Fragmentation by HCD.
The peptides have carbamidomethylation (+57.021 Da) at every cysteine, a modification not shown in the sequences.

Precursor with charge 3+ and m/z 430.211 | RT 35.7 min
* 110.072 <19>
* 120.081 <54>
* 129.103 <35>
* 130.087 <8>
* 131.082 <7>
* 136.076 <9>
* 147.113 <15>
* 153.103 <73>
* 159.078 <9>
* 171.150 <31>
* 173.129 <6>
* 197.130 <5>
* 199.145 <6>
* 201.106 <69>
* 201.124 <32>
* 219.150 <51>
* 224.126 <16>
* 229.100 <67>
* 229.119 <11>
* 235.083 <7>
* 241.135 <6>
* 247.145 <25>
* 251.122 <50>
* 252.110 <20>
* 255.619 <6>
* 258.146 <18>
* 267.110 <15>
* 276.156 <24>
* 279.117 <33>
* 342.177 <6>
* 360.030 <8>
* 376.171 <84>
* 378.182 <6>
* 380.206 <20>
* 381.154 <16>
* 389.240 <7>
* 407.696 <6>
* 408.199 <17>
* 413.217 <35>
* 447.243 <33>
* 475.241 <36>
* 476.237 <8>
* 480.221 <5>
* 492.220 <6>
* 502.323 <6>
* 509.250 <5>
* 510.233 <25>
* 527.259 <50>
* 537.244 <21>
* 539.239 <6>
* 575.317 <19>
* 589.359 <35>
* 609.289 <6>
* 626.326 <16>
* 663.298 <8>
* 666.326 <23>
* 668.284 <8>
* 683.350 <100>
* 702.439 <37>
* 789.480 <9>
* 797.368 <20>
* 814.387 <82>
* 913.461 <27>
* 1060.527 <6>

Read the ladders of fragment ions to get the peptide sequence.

The precursor at m/z 430.211 with charge 3+ has a neutral mass of 1287.611 Da.

Beginning at water plus a proton (19.018), read the y ions from the C-terminus:
y1 147.113: +128.095 = K
y2 276.156: +129.043 = E
y3 413.217: +137.061 = H
y4 527.259: +114.042 = N
y5 626.326: +99.067 = V
y6 683.350: +57.024 = G
y7 814.387: +131.037 = M
y8 913.461: +99.074 = V
y9 1060.527: +147.066 = F
What remains between the final y ion and the whole peptide (MH+)? 228.09 = maybe D + L/I, or E + V, or M + P, or N + N; order not shown

Start at 1.007 (a proton) and follow the b series from the N-terminus:
b2 229.100: +228.093 = maybe D + L/I, or E + V, or M + P, or N + N; order not shown
b3 376.171: +147.071 = F
b4 475.241: +99.070 = V
b6 663.298: +188.057 = maybe G + M; order not shown

Combined: [228.093 Da]FVMGVNHEK. These steps give only the mass of each gap.

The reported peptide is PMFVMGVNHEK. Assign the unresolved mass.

228.093: PM, 228.093 by calculation
Its calculated mass is 1287.610 Da, and the precursor gives 1287.611.

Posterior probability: 99%
Labelled peaks:
imm(H)	110.072
imm(F)	120.081
y1-H2O	129.103
y1-NH3	130.087
y1	147.113
a2	201.106
int(FV-CO)	219.150
b2	229.100
int(FV)	247.145
int(MF-CO)	251.122
int(NH)	252.110
y4-NH3^2+	255.619
y2-H2O	258.146
int(HE)	267.110
y2	276.156
int(MF)	279.117
y6^2+	342.177
b3	376.171
int(NHE)	381.154
y7^2+	407.696
int(GVNH)	408.199
y3	413.217
a4	447.243
b4	475.241
int(VNHE)	480.221
y4-H2O	509.250
y4-NH3	510.233
y4	527.259
y5	626.326
b6	663.298
y6-NH3	666.326
y6	683.350
y7-NH3	797.368
y7	814.387
y8	913.461
y9	1060.527